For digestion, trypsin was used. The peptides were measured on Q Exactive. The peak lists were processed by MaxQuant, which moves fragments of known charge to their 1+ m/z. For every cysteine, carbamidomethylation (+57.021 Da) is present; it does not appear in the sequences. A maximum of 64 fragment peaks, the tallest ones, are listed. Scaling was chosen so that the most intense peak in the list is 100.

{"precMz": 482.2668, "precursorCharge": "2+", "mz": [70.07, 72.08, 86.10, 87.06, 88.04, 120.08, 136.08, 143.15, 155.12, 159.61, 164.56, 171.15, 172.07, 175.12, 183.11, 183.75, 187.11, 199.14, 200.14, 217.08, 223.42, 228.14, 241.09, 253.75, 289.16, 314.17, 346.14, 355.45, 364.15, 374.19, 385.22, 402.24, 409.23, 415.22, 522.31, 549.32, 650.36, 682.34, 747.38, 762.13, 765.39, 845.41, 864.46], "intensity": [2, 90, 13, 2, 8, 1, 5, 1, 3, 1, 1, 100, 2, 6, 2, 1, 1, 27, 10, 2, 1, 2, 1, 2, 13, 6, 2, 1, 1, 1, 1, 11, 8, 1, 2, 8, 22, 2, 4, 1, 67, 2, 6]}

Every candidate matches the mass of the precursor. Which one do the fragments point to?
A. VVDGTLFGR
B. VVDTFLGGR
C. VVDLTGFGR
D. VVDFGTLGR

Answer: B
Series b and y, matched ions: 6 for A, 10 for B, 6 for C and 6 for D.

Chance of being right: 99%
Marked peaks:
72.08 imm(V)
86.10 imm(L/I)
88.04 imm(D)
120.08 imm(F)
171.15 a2
175.12 y1
199.14 b2
217.08 internal DT
228.14 internal LGG
289.16 y3
314.17 b3
346.14 internal DTF-H2O
364.15 internal DTF
374.19 y7-H2O++
385.22 y4-NH3
402.24 y4
415.22 b4
549.32 y5
650.36 y6
747.38 y7-H2O
765.39 y7
864.46 y8